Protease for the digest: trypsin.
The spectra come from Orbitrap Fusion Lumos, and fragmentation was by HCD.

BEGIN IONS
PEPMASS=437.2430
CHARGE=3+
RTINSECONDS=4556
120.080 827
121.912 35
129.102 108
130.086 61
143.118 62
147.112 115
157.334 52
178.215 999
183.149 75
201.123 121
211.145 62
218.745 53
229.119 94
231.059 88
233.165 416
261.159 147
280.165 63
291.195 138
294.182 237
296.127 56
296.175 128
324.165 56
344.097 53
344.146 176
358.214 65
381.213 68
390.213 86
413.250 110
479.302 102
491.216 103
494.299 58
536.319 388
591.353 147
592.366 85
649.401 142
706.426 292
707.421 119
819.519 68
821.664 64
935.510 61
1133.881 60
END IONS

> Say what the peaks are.
120.080 -> Imm-F | 129.102 -> y1-H2O | 130.086 -> y1-NH3 | 147.112 -> y1 | 201.123 -> internal-LD-CO | 229.119 -> internal-LD | 231.059 -> internal-DD | 233.165 -> a2 | 261.159 -> b2 | 294.182 -> y2 | 344.146 -> internal-LDD | 390.213 -> internal-K[GG]F | 413.250 -> internal-GLK[GG] | 491.216 -> b4 | 536.319 -> y3 | 649.401 -> y4 | 706.426 -> y5 | 819.519 -> y6

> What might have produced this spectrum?
1. FLDDLGLK[GG]FK (secure)

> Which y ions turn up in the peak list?
y1, y2, y3, y4, y5 and y6.